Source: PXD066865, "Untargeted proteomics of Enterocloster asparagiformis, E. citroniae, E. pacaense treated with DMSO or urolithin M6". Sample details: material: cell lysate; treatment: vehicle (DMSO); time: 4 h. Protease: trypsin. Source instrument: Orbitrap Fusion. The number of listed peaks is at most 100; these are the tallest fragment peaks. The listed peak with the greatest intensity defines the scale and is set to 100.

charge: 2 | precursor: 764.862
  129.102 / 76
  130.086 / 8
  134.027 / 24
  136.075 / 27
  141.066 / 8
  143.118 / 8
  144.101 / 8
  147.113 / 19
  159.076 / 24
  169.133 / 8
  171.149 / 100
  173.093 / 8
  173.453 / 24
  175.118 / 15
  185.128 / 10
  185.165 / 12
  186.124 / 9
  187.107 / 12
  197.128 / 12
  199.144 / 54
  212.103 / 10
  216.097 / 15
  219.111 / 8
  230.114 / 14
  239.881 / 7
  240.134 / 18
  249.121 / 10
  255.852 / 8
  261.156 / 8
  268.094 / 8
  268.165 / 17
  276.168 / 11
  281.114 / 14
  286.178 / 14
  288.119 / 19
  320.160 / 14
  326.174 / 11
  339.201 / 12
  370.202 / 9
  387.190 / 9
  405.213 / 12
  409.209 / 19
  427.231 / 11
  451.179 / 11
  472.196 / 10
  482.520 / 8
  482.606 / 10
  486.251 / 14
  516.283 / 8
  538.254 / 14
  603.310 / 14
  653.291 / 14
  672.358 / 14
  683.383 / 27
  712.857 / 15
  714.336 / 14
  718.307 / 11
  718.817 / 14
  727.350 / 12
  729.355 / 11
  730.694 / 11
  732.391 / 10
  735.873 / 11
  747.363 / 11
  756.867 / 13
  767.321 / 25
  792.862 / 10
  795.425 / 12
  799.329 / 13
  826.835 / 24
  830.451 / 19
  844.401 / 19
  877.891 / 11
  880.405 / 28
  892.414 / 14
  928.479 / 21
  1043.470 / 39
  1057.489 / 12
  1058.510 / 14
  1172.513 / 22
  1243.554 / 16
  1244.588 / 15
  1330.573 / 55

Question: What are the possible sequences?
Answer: VVSAEYLNDEKFD [99%]

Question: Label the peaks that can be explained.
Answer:
281.114	y2
409.209	y3
538.254	y4
767.321	y6
880.405	y7
1043.470	y8
1172.513	y9
1243.554	y10
1330.573	y11
199.144	b2
286.178	b3
486.251	b5
268.165	b3-18
339.201	b4-18
171.149	a2
288.119	int. SAE
387.190	int. VSAE
405.213	int. EKF
136.075	imm. Y

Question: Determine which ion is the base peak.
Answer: m/z 171.149 is assigned as a2, that is, the first 2 residues (VV), charge 1+, minus CO.